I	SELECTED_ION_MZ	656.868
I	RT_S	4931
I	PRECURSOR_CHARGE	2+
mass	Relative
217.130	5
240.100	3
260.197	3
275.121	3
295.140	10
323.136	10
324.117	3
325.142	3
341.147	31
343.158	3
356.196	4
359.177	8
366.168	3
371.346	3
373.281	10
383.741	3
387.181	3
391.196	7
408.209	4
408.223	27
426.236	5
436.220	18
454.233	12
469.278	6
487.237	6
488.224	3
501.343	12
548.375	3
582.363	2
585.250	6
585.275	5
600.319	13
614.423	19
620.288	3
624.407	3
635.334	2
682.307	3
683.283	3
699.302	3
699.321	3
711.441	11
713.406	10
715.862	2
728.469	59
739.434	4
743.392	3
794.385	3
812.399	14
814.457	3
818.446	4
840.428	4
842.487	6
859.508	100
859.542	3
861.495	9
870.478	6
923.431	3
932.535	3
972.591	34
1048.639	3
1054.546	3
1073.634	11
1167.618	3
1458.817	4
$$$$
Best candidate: [Gln->pyro-Glu]-QQTLMNIQLLK
Estimated probability: 0.99
Formula: C58H101N15O17S; Calculated monoisotopic mass: 1311.7221 Da; Explained intensity: 69%; Bond coverage: 8 of 10; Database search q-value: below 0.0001; Order taken from the database: Q1-Q2, L10-K11
Peak annotations:
- 240.100: b2
- 260.197: y2
- 323.136: b3-H2O
- 324.117: b3-NH3
- 341.147: b3
- 356.196: int(NIQ)
- 359.177: int(LMN)
- 373.281: y3
- 426.236: a4
- 436.220: b4-H2O
- 454.233: b4
- 469.278: int(NIQL)
- 487.237: int(MNIQ)
- 501.343: y4
- 585.275: b5
- 614.423: y5
- 699.321: b6
- 711.441: y6-NH3
- 728.469: y6
- 794.385: b7-H2O
- 812.399: b7
- 842.487: y7-NH3
- 859.508: y7
- 923.431: b8-NH3
- 972.591: y8
- 1073.634: y9

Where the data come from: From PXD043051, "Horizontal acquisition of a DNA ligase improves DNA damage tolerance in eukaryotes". The sample was sourced from Adineta vaga. Sample details: material: whole animal soluble protein extract. Enzyme used for proteolysis: trypsin. Tandem mass spectra were obtained on timsTOF Pro.